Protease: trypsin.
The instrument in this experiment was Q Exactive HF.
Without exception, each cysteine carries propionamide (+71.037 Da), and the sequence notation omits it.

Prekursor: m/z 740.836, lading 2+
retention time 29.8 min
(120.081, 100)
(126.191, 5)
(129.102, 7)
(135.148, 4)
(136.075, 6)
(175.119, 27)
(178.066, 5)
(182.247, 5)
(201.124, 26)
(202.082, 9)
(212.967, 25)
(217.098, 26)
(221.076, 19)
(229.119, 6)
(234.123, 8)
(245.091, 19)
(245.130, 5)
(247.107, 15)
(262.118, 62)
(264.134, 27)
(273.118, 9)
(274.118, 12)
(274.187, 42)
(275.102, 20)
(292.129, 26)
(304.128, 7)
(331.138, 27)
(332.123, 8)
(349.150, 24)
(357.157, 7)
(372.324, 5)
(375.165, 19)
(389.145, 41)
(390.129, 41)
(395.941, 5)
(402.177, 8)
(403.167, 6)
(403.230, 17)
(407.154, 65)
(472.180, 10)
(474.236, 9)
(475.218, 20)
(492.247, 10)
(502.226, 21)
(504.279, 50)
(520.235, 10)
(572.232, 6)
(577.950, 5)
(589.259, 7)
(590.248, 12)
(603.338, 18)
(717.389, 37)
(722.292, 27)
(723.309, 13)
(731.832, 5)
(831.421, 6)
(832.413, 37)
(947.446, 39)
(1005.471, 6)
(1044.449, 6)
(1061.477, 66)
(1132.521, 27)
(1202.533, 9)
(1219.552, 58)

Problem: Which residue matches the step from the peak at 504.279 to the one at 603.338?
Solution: Here the gap is 99.059, a match for valine (V) with its residue mass of 99.068.

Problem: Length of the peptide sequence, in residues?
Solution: Number of residues: 13.

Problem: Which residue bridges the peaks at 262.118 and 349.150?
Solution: The residue mass of serine (S) is 87.032, which matches the gap of 87.032.

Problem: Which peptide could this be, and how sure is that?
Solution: FNSANDDNVTQ(+0.98)VR
Est. probability: 99%
Not ruled out: none found

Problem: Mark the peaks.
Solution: 175.119: y1; 274.187: y2; 403.230: y3; 504.279: y4; 603.338: y5; 717.389: y6; 832.413: y7; 947.446: y8; 1061.477: y9; 1132.521: y10; 1219.552: y11; 262.118: b2; 349.150: b3; 1044.449: y9-17; 1202.533: y11-17; 245.091: b2-17; 331.138: b3-18; 332.123: b3-17; 402.177: b4-18; 234.123: a2; 731.832: p-18^2+; 201.124: int VT; 202.082: int NS; 229.119: int Q(+0.98)V; 273.118: int NSA; 120.081: F immonium

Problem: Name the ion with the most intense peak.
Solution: The ion at m/z 120.081 is F immonium, corresponding to the immonium ion of phenylalanine.